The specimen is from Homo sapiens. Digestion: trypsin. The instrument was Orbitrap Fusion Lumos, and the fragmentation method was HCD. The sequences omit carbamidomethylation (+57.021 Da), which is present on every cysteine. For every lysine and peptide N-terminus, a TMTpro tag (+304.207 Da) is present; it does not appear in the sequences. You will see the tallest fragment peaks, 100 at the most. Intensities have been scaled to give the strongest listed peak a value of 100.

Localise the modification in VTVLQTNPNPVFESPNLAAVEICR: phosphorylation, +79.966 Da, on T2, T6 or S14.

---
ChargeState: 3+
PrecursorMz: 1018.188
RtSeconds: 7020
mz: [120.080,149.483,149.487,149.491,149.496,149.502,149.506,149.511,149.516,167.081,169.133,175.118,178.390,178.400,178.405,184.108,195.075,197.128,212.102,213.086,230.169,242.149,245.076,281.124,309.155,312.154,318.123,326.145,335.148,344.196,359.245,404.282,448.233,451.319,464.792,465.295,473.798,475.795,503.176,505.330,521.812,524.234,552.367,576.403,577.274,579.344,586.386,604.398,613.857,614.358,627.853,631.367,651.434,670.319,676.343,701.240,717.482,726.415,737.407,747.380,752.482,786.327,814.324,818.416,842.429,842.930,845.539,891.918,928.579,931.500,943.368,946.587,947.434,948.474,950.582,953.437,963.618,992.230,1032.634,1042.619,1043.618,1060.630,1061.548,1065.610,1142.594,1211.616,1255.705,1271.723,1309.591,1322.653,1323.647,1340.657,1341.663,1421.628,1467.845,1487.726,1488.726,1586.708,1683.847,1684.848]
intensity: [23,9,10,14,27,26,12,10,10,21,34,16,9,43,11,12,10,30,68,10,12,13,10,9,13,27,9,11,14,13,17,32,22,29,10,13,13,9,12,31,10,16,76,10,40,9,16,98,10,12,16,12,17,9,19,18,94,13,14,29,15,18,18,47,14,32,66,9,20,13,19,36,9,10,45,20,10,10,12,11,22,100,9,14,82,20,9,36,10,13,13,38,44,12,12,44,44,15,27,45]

Modification site S14, peptide VTVLQTNPNPVFES[Phospho]PNLAAVEICR. The observation of b6 at 946.587, b7 at 1060.630 and b9 at 1271.723 is consistent with S14 and inconsistent with T6. A fit to b3 at 604.398, b4 at 717.482 and b7 at 1060.630 is obtained with S14 and not with T2.

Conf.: high, 99%
Identified fragments: 120.080 immonium F, 169.133 internal PV-CO, 175.118 y1, 184.108 internal NP-CO, 197.128 internal PV, 212.102 internal NP, 242.149 internal LQ, 309.155 internal PNP, 318.123 y2-NH3, 326.145 internal NPN, 335.148 y2, 344.196 internal PVF, 404.282 b1, 448.233 y3, 505.330 b2, 576.403 a3, 577.274 y4, 586.386 b3-H2O, 604.398 b3, 676.343 y5, 717.482 b4, 747.380 y6, 818.416 y7, 842.429 y15-H3PO4^2, 845.539 b5, 928.579 b6-H2O, 931.500 y8, 946.587 b6, 1032.634 a7, 1042.619 b7-H2O, 1060.630 b7, 1142.594 y10, 1211.616 y11-H3PO4, 1271.723 b9, 1309.591 y11, 1340.657 y12-H3PO4, 1341.663 y12-H3PO4 13C, 1467.845 b11, 1487.726 y13-H3PO4, 1488.726 y13-H3PO4 13C, 1683.847 y15-H3PO4, 1684.848 y15-H3PO4 13C